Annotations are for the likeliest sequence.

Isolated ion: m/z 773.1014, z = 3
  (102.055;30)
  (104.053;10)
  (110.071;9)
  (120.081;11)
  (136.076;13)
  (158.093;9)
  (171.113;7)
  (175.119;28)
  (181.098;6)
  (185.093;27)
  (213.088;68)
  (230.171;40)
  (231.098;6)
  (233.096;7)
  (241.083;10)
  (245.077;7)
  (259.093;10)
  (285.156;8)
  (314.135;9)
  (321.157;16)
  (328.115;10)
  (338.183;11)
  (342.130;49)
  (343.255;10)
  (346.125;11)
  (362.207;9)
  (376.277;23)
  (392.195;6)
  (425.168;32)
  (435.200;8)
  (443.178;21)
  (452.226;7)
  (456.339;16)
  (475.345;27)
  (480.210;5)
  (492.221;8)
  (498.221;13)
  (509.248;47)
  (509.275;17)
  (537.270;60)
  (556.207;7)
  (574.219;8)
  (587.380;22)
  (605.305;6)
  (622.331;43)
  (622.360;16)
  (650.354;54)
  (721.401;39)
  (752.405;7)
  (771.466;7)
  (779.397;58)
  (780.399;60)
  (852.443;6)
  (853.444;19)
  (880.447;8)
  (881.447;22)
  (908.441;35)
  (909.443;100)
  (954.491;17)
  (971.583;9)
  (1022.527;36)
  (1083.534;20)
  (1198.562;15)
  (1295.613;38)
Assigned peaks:
102.055,imm. E
104.053,imm. M
230.171,cleaved tag
343.255,b1+
376.277,y1+
456.339,b2+
475.345,y2+
587.380,b3+
771.466,b5+
971.583,b7+
Peptide call: [TMT6plex]-ILMPSLSPTMEEGNIVK[TMT6plex]
Confidence in the match: highly likely
Modified residues: a TMT 6/10/11-plex tag on the N-terminus and a TMT 6/10/11-plex tag on K17 | Molecular formula: C97[13C]8H179N21[15N]2O30S2 | Calculated mass: 2316.2839 Da | Bond coverage: 7 of 16 | Protein: Pyruvate dehydrogenase protein X component, mitochondrial (PDHX, O00330) | Protein positions: 59-75 | Organism: Homo sapiens | Measured neutral mass: 2316.282 Da

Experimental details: Source organism: Homo sapiens. Conditions of this sample: strain: iPSC line with NKX2-1 GFP and SFTPC tdTomato reporters; material: iPSC-derived alveolar epithelial type 2 cells; genotype: doxycycline-inducible KRAS G12D in AAVS1; extract: whole proteome; tmt mix: doxycycline vs vehicle. Protein digestion was performed with trypsin. Instrument | Q Exactive HF-X. The peak lists were processed by MaxQuant, which moves fragments of known charge to their 1+ m/z.